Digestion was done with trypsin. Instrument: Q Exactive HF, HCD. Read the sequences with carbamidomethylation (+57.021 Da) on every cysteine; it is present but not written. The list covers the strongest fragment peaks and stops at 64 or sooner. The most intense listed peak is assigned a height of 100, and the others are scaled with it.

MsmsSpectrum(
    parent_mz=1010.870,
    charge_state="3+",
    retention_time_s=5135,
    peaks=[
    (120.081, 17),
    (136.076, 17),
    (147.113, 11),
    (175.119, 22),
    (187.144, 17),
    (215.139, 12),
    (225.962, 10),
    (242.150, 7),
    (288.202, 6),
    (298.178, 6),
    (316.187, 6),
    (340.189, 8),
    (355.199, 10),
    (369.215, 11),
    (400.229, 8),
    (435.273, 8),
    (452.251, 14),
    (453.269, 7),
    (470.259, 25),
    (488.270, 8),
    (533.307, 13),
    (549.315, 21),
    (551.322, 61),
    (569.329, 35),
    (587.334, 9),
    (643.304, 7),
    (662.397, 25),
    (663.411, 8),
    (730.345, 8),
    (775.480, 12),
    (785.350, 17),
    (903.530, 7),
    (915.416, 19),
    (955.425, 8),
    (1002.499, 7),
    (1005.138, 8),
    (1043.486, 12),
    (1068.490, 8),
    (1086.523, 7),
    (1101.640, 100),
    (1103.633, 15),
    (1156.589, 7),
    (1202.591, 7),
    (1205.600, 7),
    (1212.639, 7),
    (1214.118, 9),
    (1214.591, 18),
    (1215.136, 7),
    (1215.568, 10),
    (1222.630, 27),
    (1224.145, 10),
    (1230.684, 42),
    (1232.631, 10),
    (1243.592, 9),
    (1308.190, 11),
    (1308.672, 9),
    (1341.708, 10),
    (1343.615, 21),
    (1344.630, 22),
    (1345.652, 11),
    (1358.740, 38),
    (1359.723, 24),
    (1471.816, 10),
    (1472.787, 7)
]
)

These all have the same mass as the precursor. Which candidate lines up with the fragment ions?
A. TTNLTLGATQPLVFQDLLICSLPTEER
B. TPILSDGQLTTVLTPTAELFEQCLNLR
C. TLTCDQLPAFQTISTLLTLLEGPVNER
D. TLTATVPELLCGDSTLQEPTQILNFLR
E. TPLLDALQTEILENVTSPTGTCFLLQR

D, which is TLTATVPELLCGDSTLQEPTQILNFLR. Tally of matched b and y ions: 1 for A, 2 for B, 3 for C, 17 for D and 1 for E.

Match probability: 0.99
Fragment ions:
| m/z | ion |
|---|---|
| 120.08 | immonium F |
| 175.12 | y(1) |
| 187.14 | a(2) |
| 215.14 | b(2) |
| 242.15 | int LQ |
| 288.20 | y(2) |
| 298.18 | b(3)-H2O |
| 316.19 | b(3) |
| 369.22 | b(4)-H2O |
| 435.27 | y(3) |
| 453.27 | int PELL |
| 470.26 | b(5)-H2O |
| 488.27 | b(5) |
| 549.32 | y(4) |
| 551.32 | y(9)++ |
| 569.33 | b(6)-H2O |
| 587.33 | b(6) |
| 662.40 | y(5) |
| 775.48 | y(6) |
| 903.53 | y(7) |
| 1101.64 | y(9) |
| 1214.12 | y(21)-NH3++ |
| 1222.63 | y(21)++ |
| 1230.68 | y(10) |
| 1341.71 | y(11)-NH3 |
| 1358.74 | y(11) |
| 1471.82 | y(12) |